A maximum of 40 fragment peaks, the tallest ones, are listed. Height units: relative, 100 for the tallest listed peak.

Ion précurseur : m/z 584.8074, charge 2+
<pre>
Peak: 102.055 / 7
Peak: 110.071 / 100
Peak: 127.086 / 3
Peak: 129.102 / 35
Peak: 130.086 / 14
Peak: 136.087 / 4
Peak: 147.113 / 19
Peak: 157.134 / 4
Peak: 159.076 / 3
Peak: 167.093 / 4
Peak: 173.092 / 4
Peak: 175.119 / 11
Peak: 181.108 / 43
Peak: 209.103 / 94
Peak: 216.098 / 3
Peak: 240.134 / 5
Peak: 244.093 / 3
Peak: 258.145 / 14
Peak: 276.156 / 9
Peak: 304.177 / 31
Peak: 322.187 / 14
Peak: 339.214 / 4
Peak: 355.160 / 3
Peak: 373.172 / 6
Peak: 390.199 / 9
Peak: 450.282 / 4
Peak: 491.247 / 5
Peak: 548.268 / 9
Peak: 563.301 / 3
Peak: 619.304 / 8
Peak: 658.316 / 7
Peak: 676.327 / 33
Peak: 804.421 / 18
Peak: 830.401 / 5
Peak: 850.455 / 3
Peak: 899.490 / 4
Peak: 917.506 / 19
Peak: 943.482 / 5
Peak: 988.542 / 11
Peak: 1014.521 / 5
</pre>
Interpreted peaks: 110.07 = imm H, 129.10 = y1-H2O, 676.33 = y7, 917.51 = y9, 147.11 = y1, 804.42 = y8, 258.15 = y2-H2O, 130.09 = y1-NH3, 988.54 = y10, 548.27 = y5, 390.20 = y3, 276.16 = y2, 619.30 = y6, 102.06 = imm E, 658.32 = y7-H2O, 373.17 = y3-NH3, 491.25 = y4, 899.49 = y9-H2O, 216.10 = int TN, 244.09 = int NE, 159.08 = int GT
Possible peptides:
#1 [Carbamyl]-HALKGAGTNEK: confident
Mods: carbamylation on the N-terminus
Theoretical neutral mass: 1167.5996 Da
Error: +0.5 ppm
Matched intensity: 57%
Neutral mass: 1167.600 Da
Order not shown by the fragments: none

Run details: Sample: Homo sapiens. Recorded for this sample: clinical group: histologically normal; time: adult; material: CD4+ T cells; extract: SDS-PAGE gel protein fractionation; method: gel fractionation, LTQ Orbitrap Velos; fraction: 23. Digested with trypsin. Method used for fragmentation: HCD.